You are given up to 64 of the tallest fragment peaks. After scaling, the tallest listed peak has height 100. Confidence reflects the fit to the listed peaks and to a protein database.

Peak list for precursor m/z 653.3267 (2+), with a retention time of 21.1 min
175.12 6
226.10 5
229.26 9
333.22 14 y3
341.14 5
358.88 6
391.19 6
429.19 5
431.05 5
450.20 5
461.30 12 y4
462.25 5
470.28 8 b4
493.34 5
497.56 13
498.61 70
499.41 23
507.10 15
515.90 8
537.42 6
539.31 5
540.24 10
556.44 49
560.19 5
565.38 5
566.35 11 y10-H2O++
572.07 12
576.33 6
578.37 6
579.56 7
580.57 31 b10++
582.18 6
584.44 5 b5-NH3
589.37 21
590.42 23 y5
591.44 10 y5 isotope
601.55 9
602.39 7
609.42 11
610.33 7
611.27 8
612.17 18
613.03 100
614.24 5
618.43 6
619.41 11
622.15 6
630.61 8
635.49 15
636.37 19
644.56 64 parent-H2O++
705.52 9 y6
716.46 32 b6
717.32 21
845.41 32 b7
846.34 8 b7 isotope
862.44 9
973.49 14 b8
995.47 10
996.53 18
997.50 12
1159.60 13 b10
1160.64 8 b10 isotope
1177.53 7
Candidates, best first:
1. RIEAMN[Deamidated]EKGEK - almost certain, 99%
Chemical formula: C53H92N16O20S
Backbone bonds with an ion: 6 of 10
Observed mass: 1304.639 Da

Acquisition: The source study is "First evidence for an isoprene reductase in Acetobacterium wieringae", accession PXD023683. Proteins were proteolysed with trypsin. The spectra come from Orbitrap Fusion Lumos, and fragmentation was by HCD. Fragment masses are of low resolution, good to about 0.5 m/z.